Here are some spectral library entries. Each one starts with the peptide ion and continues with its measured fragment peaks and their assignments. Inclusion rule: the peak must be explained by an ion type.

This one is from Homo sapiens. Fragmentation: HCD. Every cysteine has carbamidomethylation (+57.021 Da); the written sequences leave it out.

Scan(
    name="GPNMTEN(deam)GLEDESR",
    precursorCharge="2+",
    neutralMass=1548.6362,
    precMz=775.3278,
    m_z=[127.087, 155.082, 212.104, 252.099, 262.152, 269.125, 372.170, 383.137, 391.195, 400.164, 483.204, 484.188, 501.214, 506.222, 612.248, 635.264, 745.282, 766.319, 766.820, 805.371, 920.401, 1031.422, 1049.438, 1132.473, 1150.491, 1281.531, 1395.568],
    RelativeIntensity=[231, 136, 123, 57, 265, 460, 76, 62, 325, 76, 56, 127, 161, 201, 73, 257, 64, 229, 246, 773, 608, 138, 647, 51, 1000, 334, 196],
    assignment=["a2+", "b2+", "PN internal", "b3-NH3+", "y2+", "b3+", "a4+", "b4-NH3+", "y3+", "b4+", "b5-H2O+", "b5-NH3+", "b5+", "y4+", "b6-H2O+", "y5+", "b7+", "parent-H2O++", "parent-NH3++", "y7+", "y8+", "y9-H2O+", "y9+", "y10-H2O+", "y10+", "y11+", "y12+"]
)
Match confidence: confident

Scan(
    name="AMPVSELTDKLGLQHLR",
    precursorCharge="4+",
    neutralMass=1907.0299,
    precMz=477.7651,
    m_z=[104.053, 110.072, 169.134, 175.090, 175.119, 189.087, 197.129, 203.085, 217.082, 288.203, 330.166, 362.217, 413.203, 425.262, 427.245, 427.496, 482.807, 503.952, 540.319, 553.321, 569.326, 590.843, 647.385, 666.404, 711.907, 723.426, 755.422, 804.956, 836.510, 964.603],
    RelativeIntensity=[131, 108, 1000, 617, 240, 141, 354, 163, 259, 134, 123, 88, 215, 234, 355, 351, 201, 113, 123, 177, 90, 312, 310, 87, 97, 600, 636, 159, 320, 89],
    assignment=["immonium M", "immonium H", "PV-CO internal", "a2+", "y1+", "SE-CO internal", "PV internal", "b2+", "SE internal", "y2+", "SEL internal", "y6++", "PVSE internal", "y3+", "y15++++", "y15++++ isotope", "y8++", "y13+++", "y9++", "y4+", "y15+++", "y10++", "y11++", "y5+", "y12++", "y6+", "y13++", "y14++", "y7+", "y8+"]
)
Match confidence: confident